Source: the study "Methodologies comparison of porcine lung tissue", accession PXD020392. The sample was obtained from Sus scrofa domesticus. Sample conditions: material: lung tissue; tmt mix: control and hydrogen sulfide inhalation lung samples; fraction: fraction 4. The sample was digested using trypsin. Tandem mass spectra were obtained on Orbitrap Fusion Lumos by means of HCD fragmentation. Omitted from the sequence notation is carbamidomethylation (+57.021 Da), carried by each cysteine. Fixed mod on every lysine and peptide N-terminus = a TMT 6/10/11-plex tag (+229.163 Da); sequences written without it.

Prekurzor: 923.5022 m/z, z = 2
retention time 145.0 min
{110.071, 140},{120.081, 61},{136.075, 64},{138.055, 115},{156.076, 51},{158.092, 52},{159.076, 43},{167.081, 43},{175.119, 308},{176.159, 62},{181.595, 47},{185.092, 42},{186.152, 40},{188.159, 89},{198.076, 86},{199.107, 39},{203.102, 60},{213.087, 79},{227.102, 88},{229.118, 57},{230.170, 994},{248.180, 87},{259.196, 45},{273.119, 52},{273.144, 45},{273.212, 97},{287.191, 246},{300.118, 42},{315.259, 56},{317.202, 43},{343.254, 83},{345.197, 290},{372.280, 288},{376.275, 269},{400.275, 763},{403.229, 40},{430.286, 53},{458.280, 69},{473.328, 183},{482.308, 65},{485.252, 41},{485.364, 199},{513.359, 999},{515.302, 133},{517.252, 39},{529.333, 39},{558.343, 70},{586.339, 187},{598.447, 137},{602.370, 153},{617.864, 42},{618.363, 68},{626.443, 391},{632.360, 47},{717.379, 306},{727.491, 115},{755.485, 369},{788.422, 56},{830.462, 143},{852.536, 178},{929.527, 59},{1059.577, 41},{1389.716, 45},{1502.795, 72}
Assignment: DLGAMIVEQGTVLDR
Confidence: almost certain
Lower-ranked matches: nothing close
Modified residues: only the fixed ones; Elemental formula: C76[13C]4H137N20[15N]O26S; Theoretical neutral mass: 1844.9869 Da; Error: +1.6 ppm; Cleavages seen: 10 of 14
Labelled peaks: 175.119 y1, 403.229 y3, 788.422 y7, 345.197 b1, 458.280 b2, 515.302 b3, 586.339 b4, 717.379 b5, 830.462 b6, 929.527 b7, 158.092 y1-NH3, 273.119 y2-NH3, 317.202 a1, 430.286 a2, 558.343 a4, 230.170 whole tag